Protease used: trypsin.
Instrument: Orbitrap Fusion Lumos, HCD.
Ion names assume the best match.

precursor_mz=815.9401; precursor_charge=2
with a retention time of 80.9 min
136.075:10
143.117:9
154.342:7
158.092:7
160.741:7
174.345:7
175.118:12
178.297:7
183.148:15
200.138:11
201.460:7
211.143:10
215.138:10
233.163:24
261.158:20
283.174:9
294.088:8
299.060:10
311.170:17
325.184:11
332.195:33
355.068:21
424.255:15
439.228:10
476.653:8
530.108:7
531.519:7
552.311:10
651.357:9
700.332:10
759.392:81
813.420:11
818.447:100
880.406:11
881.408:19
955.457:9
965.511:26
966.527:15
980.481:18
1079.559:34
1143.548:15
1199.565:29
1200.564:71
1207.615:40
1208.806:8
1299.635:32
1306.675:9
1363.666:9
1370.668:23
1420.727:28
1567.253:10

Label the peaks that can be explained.
158.092: y1-NH3+, 175.118: y1+, 183.148: a2+, 211.143: b2+, 311.170: int. PGGV, 325.184: b4+, 424.255: b5+, 439.228: int. PGGVQ, 552.311: b6+, 759.392: y14++, 813.420: b8+, 818.447: y7+, 965.511: y8+, 1079.559: y9+, 1207.615: y10+, 1306.675: y11+, 1420.727: y13+

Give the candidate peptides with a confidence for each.
1. LPGGVQNFPQFSALR (high)

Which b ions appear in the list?
b2, b4, b5, b6 and b8.

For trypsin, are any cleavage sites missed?
Zero missed sites.